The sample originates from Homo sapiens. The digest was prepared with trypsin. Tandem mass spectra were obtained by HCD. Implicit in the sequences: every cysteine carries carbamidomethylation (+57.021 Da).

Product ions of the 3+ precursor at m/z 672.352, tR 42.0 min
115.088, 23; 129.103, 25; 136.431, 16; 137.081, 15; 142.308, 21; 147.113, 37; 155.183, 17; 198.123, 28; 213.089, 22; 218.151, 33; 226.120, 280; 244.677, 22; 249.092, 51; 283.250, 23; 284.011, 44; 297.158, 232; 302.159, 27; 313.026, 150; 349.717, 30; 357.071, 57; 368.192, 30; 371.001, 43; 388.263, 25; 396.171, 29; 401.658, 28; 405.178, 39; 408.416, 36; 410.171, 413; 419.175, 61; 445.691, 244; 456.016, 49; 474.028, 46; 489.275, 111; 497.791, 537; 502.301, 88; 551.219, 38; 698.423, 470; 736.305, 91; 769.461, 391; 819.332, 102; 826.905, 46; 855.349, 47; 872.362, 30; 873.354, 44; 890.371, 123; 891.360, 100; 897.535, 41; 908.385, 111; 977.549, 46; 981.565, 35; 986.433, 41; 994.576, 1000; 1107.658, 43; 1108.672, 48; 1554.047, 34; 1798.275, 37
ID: TM(ox)NTSGQTALPQAPVNGLAK
Confidence: 99%
Chemical formula: C84H143N25O30S
Theoretical neutral mass: 2014.0153 Da
Taxon: Homo sapiens
Observed mass: 2014.034 Da
Stretches of unproven order: T1-M2, N3-S5, G6-Q7, T8-A9, P11-Q12, P14-V15, N16-L18
Marked peaks: 129.103 = y1-H2O, 147.113 = y1, 198.123 = internal-PQ-CO, 218.151 = y2, 226.120 = internal-PQ, 249.092 = b2, 297.158 = internal-PQA, 349.717 = y7++, 368.192 = internal-PVNG, 489.275 = y10-NH3++, 497.791 = y10++, 502.301 = y5, 551.219 = b5, 698.423 = y7, 736.305 = b7, 769.461 = y8, 819.332 = b8-H2O, 890.371 = b9-H2O, 891.360 = b9-NH3, 908.385 = b9, 977.549 = y10-NH3, 994.576 = y10, 1107.658 = y11